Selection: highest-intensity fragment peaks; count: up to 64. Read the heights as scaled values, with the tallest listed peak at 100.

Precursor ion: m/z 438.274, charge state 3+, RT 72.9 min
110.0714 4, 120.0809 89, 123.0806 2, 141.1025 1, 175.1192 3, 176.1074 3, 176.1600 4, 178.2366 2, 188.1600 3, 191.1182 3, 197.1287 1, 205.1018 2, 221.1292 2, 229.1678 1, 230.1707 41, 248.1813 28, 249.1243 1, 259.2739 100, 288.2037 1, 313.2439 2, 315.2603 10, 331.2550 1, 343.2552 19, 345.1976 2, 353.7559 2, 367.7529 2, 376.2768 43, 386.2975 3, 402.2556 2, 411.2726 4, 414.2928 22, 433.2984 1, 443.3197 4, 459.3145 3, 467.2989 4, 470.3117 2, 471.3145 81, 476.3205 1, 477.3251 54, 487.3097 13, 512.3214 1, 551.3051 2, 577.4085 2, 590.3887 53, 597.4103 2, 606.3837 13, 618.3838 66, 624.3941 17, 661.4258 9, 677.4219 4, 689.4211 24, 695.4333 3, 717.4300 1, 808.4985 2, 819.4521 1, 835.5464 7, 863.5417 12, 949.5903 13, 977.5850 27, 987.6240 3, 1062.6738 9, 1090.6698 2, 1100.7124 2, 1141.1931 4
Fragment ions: 376.2768: y1 +K[TMT6plex] | 477.3251: y2 +T | 624.3941: y3 +F | 695.4333: y4 +A | 343.2552: b1 +[TMT6plex]-L | 414.2928: b2 +A | 471.3145: b3 +G | 618.3838: b4 +F | 689.4211: b5 +A | 459.3145: y2-18 | 606.3837: y3-18 | 677.4219: y4-18 | 315.2603: a1 | 386.2975: a2 | 443.3197: a3 | 590.3887: a4 | 661.4258: a5 | 221.1292: internal-FT-28 | 249.1243: internal-FT | 120.0809: imm(F) | 230.1707: whole tag
Hits:
  [TMT6plex]-LAGFAFTK[TMT6plex] - secure
Chemical formula: C58[13C]8H103N11[15N]2O14
Intensity explained: 66%
Source protein: 5-methyltetrahydropteroyltriglutamate--homocysteine methyltransferase (metE, P80877)
Position in protein: 502-509

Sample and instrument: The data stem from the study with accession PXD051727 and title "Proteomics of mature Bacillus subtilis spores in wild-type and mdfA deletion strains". Material from Bacillus subtilis PY79 was analysed. Experimental condition: strain: PY79; material: mature spores; extract: high pH reversed-phase peptide fraction; fraction: 8. Digestion enzyme: trypsin. Instrument = Orbitrap Fusion.